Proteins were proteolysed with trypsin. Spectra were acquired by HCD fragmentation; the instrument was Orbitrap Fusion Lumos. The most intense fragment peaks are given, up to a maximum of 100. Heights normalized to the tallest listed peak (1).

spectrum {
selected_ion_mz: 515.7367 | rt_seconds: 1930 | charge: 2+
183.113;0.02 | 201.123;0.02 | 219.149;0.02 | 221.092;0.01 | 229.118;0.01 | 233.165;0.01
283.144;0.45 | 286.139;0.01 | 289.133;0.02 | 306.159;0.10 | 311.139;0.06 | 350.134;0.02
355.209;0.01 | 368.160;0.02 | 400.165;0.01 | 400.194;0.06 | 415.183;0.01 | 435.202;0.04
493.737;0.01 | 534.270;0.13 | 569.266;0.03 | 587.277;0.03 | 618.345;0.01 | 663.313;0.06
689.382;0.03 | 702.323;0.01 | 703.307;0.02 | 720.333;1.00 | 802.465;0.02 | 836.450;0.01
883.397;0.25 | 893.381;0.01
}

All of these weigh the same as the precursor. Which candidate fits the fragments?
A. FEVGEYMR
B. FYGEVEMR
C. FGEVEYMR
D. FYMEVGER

Best fit: B
Matching the b and y ions to the spectrum gives 2 for A, 8 for B, 2 for C and 3 for D.

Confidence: 0.99
Interpreted peaks: 201.123: internal-EV-CO, 221.092: internal-YG, 229.118: internal-EV, 283.144: a2, 286.139: internal-GEV, 289.133: y2-NH3, 306.159: y2, 311.139: b2, 350.134: internal-YGE, 368.160: b3, 415.183: internal-GEVE, 435.202: y3, 534.270: y4, 663.313: y5, 702.323: y6-H2O, 703.307: y6-NH3, 720.333: y6, 883.397: y7